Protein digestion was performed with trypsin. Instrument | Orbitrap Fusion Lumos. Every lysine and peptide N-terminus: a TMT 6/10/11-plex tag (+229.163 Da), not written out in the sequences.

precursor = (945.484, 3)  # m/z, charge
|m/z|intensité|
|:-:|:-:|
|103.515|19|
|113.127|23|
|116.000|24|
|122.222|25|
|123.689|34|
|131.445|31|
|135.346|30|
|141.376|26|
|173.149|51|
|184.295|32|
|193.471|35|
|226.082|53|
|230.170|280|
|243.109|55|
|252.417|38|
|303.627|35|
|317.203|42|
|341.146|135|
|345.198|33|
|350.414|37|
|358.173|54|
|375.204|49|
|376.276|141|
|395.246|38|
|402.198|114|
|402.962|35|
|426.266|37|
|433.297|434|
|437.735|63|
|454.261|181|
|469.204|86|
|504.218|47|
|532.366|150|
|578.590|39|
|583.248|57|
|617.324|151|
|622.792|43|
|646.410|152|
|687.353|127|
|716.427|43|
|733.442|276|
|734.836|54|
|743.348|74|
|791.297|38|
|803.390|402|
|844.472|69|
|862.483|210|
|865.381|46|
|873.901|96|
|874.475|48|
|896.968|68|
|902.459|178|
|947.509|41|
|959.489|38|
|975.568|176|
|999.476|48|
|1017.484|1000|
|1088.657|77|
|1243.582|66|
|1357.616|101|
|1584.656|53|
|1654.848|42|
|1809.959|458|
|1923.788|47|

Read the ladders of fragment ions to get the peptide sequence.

Given a precursor m/z of 945.484 and a charge of 3+, the neutral mass equals 2833.430 Da.

y fragments, read from the C-terminus, starting with one water and one proton (19.018):
y1 376.276: +357.258 = K(+229.16)
y2 433.297: +57.021 = G
y3 532.366: +99.069 = V
y4 646.410: +114.044 = N
y5 733.442: +87.032 = S
y6 862.483: +129.041 = E
y7 975.568: +113.085 = L/I
y8 1088.657: +113.089 = L/I
From the final y ion to the whole peptide (MH+): 1745.78 = a gap that this step does not resolve

b ions read from the N-terminal end; the starting point is a proton (1.007):
b1 317.203: +316.196 = S with the terminal +229.16
b2 454.261: +137.058 = H
b3 617.324: +163.063 = Y
b(n) 803.390: +186.066 = possibly W, or A + D, or E + G (order not shown)
b(n) 902.459: +99.069 = V
b(n) 1017.484: +115.025 = D
b(n) 1243.582: +226.098 = possibly E + P (order not shown)
b(n) 1357.616: +114.034 = N

From b 1357.616, y 1088.657 and the neutral mass: 389.17 = a gap that this step does not resolve

So far the sequence reads SHY[gap 186.066]VD[gap 226.098]N[gap 389.17]LLESNVGK, with masses in place of the unread parts. L is written for L/I.

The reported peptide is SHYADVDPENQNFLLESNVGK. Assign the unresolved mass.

186.066: AD, 186.064 by calculation
226.098: PE, 226.095 by calculation
389.17: QNF, 389.170 by calculation
Peptide mass: 2833.429 Da (calculated).

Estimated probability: 0.99
Labelled peaks:
  230.170 tag ion
  243.109 internal NQ
  317.203 b1
  341.146 internal PEN
  358.173 internal SNVG
  375.204 internal NFL
  376.276 y1
  402.198 b5++
  426.266 a2
  433.297 y2
  454.261 b2
  469.204 internal PENQ
  504.218 internal NQNF
  532.366 y3
  583.248 internal PENQN
  617.324 b3
  646.410 y4
  733.442 y5
  734.836 b11-NH3++
  743.348 b11++
  803.390 b5
  844.472 y6-H2O
  862.483 y6
  865.381 b13-NH3++
  873.901 b13++
  902.459 b6
  975.568 y7
  999.476 b7-H2O
  1017.484 b7
  1088.657 y8
  1243.582 b9
  1357.616 b10